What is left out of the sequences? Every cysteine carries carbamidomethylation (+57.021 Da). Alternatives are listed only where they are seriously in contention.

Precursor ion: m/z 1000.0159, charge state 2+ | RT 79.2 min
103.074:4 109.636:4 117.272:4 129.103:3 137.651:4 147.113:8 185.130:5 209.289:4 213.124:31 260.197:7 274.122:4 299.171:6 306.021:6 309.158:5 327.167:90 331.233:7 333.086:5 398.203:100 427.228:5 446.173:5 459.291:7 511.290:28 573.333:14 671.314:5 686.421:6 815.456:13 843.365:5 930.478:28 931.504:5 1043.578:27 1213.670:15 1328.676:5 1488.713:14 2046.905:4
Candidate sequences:
1. (+27.99)-ALNALCDGLIDELNQALK | 90%
Modifications: formylation on the N-terminus; Calculated monoisotopic mass: 1998.0092 Da; Precursor mass error: +4.0 ppm; Share of listed intensity explained: 92%; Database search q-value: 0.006; Source protein: Enoyl-CoA hydratase, mitochondrial (ECHS1, P30084); Location: 57-74; Organism: Homo sapiens; Order not shown by the fragments: A1-L2
What each peak is:
ion	m/z
y1 +K	147.113
y2 +L	260.197
y3 +A	331.233
y4 +Q	459.291
y5 +N	573.333
y6 +L	686.421
y7 +E	815.456
y8 +D	930.478
y9 +I	1043.578
y11 +GL	1213.670
y13 +CD	1488.713
b2 +(+27.99)-AL	213.124
b3 +N	327.167
b4 +A	398.203
b5 +L	511.290
b6 +C	671.314
b8 +DG	843.365
y1-H2O	129.103
b3-H2O	309.158
a2	185.130
a3	299.171
internal-LC	274.122
internal-CDG	333.086
internal-LNQA	427.228
internal-LCDG	446.173

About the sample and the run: Sample origin: Homo sapiens. Protease used: trypsin. Instrument for these spectra: Q Exactive HF.